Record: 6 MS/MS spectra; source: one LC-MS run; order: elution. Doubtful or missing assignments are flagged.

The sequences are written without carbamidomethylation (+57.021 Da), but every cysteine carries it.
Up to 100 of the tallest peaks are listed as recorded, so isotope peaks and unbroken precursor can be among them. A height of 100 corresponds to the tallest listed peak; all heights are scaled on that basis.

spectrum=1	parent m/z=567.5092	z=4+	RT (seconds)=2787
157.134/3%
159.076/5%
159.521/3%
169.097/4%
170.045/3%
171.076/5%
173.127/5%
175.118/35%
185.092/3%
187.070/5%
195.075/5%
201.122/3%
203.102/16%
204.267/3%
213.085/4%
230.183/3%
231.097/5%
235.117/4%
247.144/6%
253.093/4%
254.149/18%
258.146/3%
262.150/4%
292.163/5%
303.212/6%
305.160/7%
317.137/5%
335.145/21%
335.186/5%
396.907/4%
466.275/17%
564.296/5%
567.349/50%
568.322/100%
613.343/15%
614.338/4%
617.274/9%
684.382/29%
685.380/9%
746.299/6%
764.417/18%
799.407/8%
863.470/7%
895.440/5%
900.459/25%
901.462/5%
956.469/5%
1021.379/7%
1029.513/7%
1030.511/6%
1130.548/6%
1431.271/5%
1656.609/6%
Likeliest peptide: RGHPAGGEEN(deam)MTETDAFYKR, 60%; or RGHPAGGEENMTETDAFYKR as its M+1 isotope, 20%; or R(cit)GHPAGGEENMTETDAFYKR, 10%
Source protein: Caspase-6 (CASP6, P55212)
Observed mass: 2266.008 Da
Peak assignments (first sequence):
mz,ion
175.118,y(1)
303.212,y(2)
466.275,y(3)
613.343,y(4)
684.382,y(5)
685.380,y(5) isotope
799.407,y(6)
900.459,y(7)
901.462,y(7) isotope
1029.513,y(8)
1030.511,y(8) isotope
1130.548,y(9)

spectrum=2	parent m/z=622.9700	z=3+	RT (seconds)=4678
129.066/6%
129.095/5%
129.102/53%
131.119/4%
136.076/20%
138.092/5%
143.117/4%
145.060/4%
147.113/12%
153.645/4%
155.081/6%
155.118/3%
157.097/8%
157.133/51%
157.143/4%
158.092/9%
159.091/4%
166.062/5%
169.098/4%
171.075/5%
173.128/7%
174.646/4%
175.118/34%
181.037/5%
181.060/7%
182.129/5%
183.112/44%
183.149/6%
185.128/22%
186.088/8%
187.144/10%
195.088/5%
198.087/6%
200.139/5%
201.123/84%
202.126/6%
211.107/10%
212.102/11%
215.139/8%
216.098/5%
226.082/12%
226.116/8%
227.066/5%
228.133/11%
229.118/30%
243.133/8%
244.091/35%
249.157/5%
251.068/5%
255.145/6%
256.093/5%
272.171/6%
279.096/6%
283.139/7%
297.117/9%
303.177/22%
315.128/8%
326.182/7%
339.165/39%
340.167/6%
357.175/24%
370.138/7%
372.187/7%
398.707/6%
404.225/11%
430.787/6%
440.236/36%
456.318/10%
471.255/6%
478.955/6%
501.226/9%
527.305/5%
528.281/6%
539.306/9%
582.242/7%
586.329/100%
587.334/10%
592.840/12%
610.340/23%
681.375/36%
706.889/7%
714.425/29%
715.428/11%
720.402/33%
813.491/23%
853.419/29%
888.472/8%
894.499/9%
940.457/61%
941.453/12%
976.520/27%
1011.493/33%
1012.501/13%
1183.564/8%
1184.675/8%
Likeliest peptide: ALQDLEN(deam)AASGDAAVHQR, 45%; or ALQ(deam)DLENAASGDAAVHQR, 30%; or ALQDLENAASGDAAVHQR as its M+1 isotope, 20%
Source protein: Regulation of nuclear pre-mRNA domain-containing protein 1A (RPRD1A, Q96P16)
Observed mass: 1865.888 Da
Peak assignments (first sequence):
mz,ion
157.133,a(2)
158.092,y(1)-17
175.118,y(1)
185.128,b(2)
198.087,internal ASG-18
216.098,internal ASG
244.091,internal GDA
303.177,y(2)
315.128,internal GDAA
357.175,internal LQD
398.707,y(7)^2+
440.236,y(3)
539.306,y(4)
610.340,y(5)
681.375,y(6)
853.419,y(8)
940.457,y(9)
941.453,y(9) isotope
1011.493,y(10)
1012.501,y(10) isotope

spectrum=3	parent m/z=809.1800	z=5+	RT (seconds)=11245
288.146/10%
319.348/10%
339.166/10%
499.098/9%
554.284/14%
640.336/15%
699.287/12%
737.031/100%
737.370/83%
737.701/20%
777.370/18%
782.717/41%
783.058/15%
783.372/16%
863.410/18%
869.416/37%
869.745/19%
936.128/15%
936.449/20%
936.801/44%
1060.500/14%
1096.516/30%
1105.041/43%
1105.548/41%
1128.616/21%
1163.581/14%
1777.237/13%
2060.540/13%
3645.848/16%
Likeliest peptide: KEFGDTGEGWETVEMHPAYTEEELRRFEEELAAR, 60%
Observed mass: 4040.864 Da
Peak assignments:
mz,ion
737.031,y(18)^3+
737.370,y(18)^3+ isotope
737.701,y(18)^3+ 2nd isotope
782.717,y(19)^3+
783.058,y(19)^3+ isotope
869.416,y(21)^3+
869.745,y(21)^3+ isotope
936.128,y(23)^3+
1096.516,y(18)-17^2+
1105.041,y(18)^2+
1105.548,y(18)^2+ isotope

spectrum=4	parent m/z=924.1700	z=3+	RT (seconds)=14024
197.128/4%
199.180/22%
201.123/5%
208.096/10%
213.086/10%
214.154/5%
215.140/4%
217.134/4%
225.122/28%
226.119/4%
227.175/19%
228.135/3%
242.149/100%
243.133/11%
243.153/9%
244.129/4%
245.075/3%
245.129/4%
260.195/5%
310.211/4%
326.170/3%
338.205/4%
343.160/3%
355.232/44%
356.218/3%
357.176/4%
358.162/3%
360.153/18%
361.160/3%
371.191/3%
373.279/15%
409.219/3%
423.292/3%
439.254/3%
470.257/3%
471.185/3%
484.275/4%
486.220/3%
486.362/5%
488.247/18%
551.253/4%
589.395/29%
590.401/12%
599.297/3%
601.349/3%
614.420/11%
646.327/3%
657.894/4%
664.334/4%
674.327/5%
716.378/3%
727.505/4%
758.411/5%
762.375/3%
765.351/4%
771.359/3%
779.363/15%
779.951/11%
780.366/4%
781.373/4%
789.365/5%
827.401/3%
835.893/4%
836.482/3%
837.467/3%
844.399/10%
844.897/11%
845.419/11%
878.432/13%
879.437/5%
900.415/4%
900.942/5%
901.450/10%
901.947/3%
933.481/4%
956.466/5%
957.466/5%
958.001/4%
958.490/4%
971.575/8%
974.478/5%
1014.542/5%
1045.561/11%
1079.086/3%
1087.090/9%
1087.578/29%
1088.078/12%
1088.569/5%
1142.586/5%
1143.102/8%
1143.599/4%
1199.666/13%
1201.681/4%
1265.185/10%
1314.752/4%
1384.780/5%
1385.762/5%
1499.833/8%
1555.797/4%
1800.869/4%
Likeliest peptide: LQLLEPFDKWDGKDLEDLQILIK as its M+1 isotope, 90%
Modified residues: none
Explained intensity: 44%
Source protein: Aconitate hydratase, mitochondrial (ACO2, Q99798)
Observed mass: 2769.488 Da (M+1 peak)
Order not shown by the fragments: L1-Q2, L4-E5, P6-W10, G12-K13, D14-L15, E16-D17, I22-K23
Peak assignments:
mz,ion
214.154,a(2)
225.122,b(2)-17
242.149,b(2)
243.153,b(2) isotope
260.195,y(2)
338.205,b(3)-17
355.232,b(3)
356.218,internal LLE
357.176,internal DLQ
358.162,internal DLE
360.153,internal PFD
361.160,internal PFD isotope
373.279,y(3)
470.257,internal DLQI
484.275,internal QLLE
486.220,internal EDLQ
486.362,y(4)
488.247,internal PFDK
614.420,y(5)
674.327,internal PFDKW
727.505,y(6)
971.575,y(8)
1087.090,y(18)^2+
1142.586,b(19)^2+
1143.102,y(19)-17^2+
1143.599,y(19)-17^2+ isotope
1199.666,y(10)
1384.780,y(12)
1499.833,y(13)

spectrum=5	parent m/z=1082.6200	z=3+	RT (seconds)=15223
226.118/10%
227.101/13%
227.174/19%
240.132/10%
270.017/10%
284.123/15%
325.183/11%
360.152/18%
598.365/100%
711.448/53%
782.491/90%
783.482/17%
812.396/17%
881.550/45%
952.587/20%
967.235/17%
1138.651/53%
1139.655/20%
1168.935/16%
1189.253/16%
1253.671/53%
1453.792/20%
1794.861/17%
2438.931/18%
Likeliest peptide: LLVTVAGQVVSLAQGQQVTVDGEAVALPVAVGR as its M+1 isotope, 85%
Modified residues: none
Explained intensity: 70%
Source protein: IgGFc-binding protein (FCGBP, Q9Y6R7)
Observed mass: 3244.838 Da (M+1 peak)
Order not shown by the fragments: V3-V9, V10-V18, T19-V20, G22-E23, A24-V25, P28-R33
Peak assignments:
mz,ion
227.174,b(2)
598.365,y(6)
711.448,y(7)
782.491,y(8)
881.550,b(9)
952.587,y(10)
1138.651,y(12)
1139.655,y(12) isotope
1253.671,y(13)
1453.792,y(15)

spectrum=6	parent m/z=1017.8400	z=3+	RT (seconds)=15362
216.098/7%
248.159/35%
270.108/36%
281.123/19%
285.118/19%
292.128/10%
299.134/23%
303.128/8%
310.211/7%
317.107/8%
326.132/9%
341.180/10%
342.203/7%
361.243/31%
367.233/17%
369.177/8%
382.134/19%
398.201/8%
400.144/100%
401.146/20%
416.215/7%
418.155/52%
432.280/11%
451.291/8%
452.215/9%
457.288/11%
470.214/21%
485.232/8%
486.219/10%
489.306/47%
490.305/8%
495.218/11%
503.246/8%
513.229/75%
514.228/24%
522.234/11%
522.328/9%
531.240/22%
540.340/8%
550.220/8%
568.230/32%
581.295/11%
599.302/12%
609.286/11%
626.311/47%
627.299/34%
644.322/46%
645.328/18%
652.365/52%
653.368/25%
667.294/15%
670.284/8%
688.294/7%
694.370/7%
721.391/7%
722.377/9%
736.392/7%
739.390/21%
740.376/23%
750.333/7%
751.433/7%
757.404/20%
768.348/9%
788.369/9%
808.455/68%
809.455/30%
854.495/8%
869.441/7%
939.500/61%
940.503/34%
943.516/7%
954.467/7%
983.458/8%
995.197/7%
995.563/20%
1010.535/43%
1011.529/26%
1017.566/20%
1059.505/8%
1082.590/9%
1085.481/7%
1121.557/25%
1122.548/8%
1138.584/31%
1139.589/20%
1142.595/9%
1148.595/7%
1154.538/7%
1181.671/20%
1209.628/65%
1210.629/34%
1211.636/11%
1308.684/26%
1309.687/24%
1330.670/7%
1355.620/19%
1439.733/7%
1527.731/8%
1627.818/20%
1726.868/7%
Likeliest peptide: DSNTILLPSNPGDVTSMVAQAMGVYGALTK as its M+1 isotope, 65%; or DSNTILLPSN(deam)PGDVTSMVAQAMGVYGALTK, 20%
Either deamidation, or the instrument picked a heavier isotope.
Source protein: Stomatin-like protein 2, mitochondrial (STOML2, Q9UJZ1)
Observed mass: 3050.498 Da (M+1 peak)
Peak assignments (first sequence):
mz,ion
216.098,internal NT
248.159,y(2)
270.108,internal PGD
281.123,internal PSN-18
285.118,internal SNT-18
292.128,internal YGA
299.134,internal PSN
303.128,internal SNT
317.107,b(3)
361.243,y(3)
369.177,internal PGDV
400.144,b(4)-18
401.146,b(4)-18 isotope
416.215,internal SNTI
418.155,b(4)
432.280,y(4)
489.306,y(5)
490.305,y(5) isotope
503.246,a(5)
513.229,b(5)-18
514.228,b(5)-18 isotope
531.240,b(5)
568.230,internal PSNPGD
626.311,b(6)-18
627.299,b(6)-17
644.322,b(6)
645.328,b(6) isotope
652.365,y(6)
653.368,y(6) isotope
739.390,b(7)-18
740.376,b(7)-17
751.433,y(7)
757.404,b(7)
808.455,y(8)
809.455,y(8) isotope
939.500,y(9)
940.503,y(9) isotope
1010.535,y(10)
1121.557,y(11)-17
1138.584,y(11)
1139.589,y(11) isotope
1308.684,y(13)
1309.687,y(13) isotope
1439.733,y(14)
1627.818,y(16)
1726.868,y(17)

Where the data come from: Organism of origin: Homo sapiens. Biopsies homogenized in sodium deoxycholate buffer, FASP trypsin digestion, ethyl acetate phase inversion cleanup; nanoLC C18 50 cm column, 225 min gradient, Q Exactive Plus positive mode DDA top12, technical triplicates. Sample conditions: material: colon mucosa biopsy (sigmoid); clinical group: ulcerative colitis (non-inflamed tissue); method: nanoLC C18, Q Exactive Plus, positive DDA, label-free. Proteins were proteolysed with trypsin. The peptide ions were fragmented by HCD.